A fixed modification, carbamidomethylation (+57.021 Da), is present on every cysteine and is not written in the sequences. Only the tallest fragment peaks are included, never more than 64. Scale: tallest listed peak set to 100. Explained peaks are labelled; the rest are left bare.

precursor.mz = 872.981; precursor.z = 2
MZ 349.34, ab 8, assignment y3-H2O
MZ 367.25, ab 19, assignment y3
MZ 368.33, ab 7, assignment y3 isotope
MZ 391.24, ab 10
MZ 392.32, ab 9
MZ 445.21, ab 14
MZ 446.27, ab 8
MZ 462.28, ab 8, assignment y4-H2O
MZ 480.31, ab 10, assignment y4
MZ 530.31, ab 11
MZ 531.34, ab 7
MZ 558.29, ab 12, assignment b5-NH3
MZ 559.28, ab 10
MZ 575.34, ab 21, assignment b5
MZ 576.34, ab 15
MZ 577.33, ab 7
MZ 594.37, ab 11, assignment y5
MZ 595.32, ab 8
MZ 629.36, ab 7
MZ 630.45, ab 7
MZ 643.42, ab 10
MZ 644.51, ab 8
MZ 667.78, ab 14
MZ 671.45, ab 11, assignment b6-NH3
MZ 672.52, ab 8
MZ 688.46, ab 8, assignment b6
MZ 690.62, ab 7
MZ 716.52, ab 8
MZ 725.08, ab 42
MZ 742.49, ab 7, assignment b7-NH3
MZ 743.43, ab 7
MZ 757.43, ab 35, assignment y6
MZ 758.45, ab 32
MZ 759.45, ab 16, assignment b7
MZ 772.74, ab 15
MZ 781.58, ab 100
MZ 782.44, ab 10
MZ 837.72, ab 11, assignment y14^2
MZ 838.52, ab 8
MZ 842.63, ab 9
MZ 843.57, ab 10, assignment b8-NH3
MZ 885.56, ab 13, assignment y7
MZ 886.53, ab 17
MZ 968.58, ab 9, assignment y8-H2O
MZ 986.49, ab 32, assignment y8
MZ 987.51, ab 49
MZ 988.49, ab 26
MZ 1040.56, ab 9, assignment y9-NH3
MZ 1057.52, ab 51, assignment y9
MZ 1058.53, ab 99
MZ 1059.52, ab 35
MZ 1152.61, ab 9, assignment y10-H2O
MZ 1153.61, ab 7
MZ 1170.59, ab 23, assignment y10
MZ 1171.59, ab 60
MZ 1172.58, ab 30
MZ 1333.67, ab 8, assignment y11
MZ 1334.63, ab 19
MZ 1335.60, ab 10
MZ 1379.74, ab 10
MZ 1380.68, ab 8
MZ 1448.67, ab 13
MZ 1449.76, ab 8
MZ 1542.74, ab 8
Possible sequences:
* AILNYIATKYNLYGK	99%
Elemental formula: C83H129N19O22
Theoretical neutral mass: 1743.9560 Da
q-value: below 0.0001

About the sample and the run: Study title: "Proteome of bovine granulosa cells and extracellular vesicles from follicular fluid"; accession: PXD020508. Species: Bos taurus. Recorded for this sample: material: granulosa cells; setting: small antral follicles 3-6 mm; extract: SDS-PAGE 10 bands, in-gel trypsin digest. The proteins underwent trypsin digestion. MS used: LTQ Orbitrap Velos. Fragment tolerance: 0.5 m/z.